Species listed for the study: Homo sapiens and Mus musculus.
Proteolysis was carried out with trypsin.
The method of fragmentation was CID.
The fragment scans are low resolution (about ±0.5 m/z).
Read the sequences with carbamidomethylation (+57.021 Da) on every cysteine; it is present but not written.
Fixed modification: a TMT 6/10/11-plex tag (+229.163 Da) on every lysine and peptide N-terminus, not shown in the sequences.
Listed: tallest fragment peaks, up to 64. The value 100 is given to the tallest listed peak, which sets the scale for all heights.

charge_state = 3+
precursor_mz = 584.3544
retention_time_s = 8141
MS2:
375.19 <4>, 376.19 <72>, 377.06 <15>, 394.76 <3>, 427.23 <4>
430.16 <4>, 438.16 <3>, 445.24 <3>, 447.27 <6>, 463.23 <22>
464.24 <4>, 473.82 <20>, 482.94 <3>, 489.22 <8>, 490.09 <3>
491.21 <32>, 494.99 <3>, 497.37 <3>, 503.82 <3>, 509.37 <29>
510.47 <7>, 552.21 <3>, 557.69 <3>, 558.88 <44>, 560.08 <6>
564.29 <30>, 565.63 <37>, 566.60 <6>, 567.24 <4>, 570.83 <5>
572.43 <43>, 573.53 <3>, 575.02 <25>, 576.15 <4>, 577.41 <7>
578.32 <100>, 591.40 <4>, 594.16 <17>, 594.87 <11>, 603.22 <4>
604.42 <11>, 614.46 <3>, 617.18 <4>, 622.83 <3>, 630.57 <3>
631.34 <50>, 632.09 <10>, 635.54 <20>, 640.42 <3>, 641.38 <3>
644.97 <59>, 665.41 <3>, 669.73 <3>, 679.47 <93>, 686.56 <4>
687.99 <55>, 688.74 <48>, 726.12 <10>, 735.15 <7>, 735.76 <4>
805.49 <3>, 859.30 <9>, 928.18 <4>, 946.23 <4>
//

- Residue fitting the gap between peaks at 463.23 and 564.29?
  It works out to 101.06, which fits threonine (T) (residue mass 101.05).

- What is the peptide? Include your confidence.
  YGLIQAAAVATSK - almost certain

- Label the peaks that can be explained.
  {"y1": 376.19, "y2": 463.23, "y3": 564.29, "y4": 635.54, "y6": 805.49, "b7^2": 473.82, "b8^2": 509.37, "b9^2": 558.88, "b10^2": 594.16, "b11^2": 644.97, "y2-H2O": 445.24, "b12-H2O^2 or y12^2": 679.47, "prec-H2O^3": 578.32, "y1 iso1": 377.06, "y2 iso1": 464.24}

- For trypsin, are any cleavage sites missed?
  None present.